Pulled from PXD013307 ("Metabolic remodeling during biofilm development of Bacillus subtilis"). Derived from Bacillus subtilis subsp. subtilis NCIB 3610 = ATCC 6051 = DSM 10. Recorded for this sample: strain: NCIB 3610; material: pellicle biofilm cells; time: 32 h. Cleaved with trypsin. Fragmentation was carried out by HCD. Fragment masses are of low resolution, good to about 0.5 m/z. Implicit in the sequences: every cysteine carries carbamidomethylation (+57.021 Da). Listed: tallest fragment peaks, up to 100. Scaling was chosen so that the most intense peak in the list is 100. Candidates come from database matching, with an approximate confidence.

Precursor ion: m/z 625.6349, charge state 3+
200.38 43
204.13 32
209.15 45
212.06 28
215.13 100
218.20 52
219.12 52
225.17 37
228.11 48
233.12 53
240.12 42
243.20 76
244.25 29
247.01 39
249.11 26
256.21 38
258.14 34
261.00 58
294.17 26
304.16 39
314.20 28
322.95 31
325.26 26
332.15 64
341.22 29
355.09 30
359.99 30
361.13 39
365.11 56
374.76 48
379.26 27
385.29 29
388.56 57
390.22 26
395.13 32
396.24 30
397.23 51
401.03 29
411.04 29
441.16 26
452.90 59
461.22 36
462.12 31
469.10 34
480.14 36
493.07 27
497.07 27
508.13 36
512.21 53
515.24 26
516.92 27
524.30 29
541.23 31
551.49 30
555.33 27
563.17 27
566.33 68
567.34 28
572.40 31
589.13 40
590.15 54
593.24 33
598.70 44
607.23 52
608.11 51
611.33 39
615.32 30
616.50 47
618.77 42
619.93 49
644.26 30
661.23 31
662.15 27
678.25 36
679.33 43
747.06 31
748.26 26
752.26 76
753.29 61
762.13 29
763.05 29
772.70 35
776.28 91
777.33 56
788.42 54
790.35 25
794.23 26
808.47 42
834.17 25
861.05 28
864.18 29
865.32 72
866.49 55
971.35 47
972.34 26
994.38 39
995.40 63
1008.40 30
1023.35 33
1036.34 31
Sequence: MEAHGIHQYEISNFAK
Conf.: 99%
Competing matches: none found
Mass error: +2.5 ppm
Share of listed intensity explained: 27%
Species: Bacillus subtilis
What each peak is: [(218.20, "y2"), (233.12, "a2"), (261.00, "b2"), (304.16, "a3"), (314.20, "b3-H2O"), (332.15, "b3"), (365.11, "y3"), (441.16, "a4"), (452.90, "b8++"), (469.10, "b4"), (566.33, "y5"), (567.34, "y5 M+1"), (598.70, "b10++"), (618.77, "y10++"), (619.93, "precursor-H2O+++"), (679.33, "y6"), (772.70, "y13++"), (776.28, "b7"), (777.33, "b7 M+1"), (790.35, "y7-H2O"), (808.47, "y7"), (971.35, "y8"), (972.34, "y8 M+1")]